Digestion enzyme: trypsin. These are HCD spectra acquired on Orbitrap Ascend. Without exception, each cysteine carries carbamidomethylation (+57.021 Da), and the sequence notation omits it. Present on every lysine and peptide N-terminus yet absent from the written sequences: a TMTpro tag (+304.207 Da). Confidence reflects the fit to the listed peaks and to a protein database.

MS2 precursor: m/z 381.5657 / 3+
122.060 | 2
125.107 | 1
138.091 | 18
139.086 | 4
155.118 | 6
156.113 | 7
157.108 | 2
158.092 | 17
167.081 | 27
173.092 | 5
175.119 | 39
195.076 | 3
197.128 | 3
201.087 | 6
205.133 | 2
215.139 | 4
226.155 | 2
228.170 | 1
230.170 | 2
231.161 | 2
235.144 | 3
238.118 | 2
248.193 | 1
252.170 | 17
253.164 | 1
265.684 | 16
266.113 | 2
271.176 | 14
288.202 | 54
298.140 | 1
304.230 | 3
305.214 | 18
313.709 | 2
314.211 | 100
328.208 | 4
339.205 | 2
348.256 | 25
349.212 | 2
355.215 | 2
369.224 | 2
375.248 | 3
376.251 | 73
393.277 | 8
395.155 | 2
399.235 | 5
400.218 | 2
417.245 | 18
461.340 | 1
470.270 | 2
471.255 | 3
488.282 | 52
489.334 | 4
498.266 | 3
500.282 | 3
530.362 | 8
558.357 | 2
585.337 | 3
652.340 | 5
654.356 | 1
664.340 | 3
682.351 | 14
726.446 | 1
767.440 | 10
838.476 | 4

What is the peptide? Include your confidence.
#1 ALS[-18.0106]PAELR, probability 90%

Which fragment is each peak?
139.086 S[-18.0106]P-28 internal, 157.108 y1-18, 158.092 y1-17, 167.081 S[-18.0106]P internal, 173.092 AE-28 internal, 175.119 y1, 201.087 AE internal, 238.118 S[-18.0106]PA internal, 271.176 y2-17, 288.202 y2, 298.140 PAE internal, 305.214 whole tag, 348.256 a1, 376.251 b1, 399.235 y3-18, 400.218 y3-17, 417.245 y3, 461.340 a2, 470.270 y4-18, 471.255 y4-17, 488.282 y4, 489.334 b2, 530.362 a3, 558.357 b3, 585.337 y5, 654.356 y6, 726.446 b5, 767.440 y7

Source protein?
Protein scribble homolog (SCRIB, Q14160), residues 1484 to 1491.

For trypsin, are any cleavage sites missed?
No, none.

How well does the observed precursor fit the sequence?
Theoretical m/z = 381.5666, thus error = -2.4 ppm.

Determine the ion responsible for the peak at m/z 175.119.
The peak at m/z 175.119 is the ion y1, which here means the last residue (R), charge 1+.